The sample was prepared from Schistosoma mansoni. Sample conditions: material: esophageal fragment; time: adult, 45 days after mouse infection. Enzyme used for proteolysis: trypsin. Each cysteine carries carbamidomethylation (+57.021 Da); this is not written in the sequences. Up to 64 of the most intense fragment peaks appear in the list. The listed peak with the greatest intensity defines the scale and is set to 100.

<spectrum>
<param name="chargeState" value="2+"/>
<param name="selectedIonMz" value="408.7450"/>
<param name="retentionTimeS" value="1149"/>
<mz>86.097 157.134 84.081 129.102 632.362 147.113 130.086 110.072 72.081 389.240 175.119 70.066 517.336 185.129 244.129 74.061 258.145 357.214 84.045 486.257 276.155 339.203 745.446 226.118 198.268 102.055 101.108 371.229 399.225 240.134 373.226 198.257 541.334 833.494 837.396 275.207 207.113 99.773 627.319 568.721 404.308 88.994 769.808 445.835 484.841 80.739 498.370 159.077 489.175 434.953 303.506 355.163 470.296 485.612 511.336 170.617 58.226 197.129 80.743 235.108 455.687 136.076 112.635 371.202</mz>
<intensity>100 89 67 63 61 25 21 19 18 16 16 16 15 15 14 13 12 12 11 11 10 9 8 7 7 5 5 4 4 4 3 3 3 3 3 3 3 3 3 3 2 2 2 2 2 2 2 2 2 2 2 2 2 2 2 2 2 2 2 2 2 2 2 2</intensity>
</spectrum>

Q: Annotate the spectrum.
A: y1 +K at 147.113, y2 +E at 276.155, y3 +I at 389.240, y4 +K at 517.336, y5 +D at 632.362, y6 +L at 745.446, y6++ at 373.226, b2 +AL at 185.129, b5 +DKI at 541.334, y1-H2O at 129.102, y1-NH3 at 130.086, y2-H2O at 258.145, y3-H2O at 371.229, a2 at 157.134, internal DK at 244.129, internal LDK at 357.214, internal LDKI at 470.296, internal DKIE at 486.257, E-H2O immonium at 84.045, K-NH3 immonium at 84.081, L/I immonium at 86.097, K immonium at 101.108, E immonium at 102.055

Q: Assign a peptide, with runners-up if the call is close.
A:
1. ALDKIEK (secure, 99%)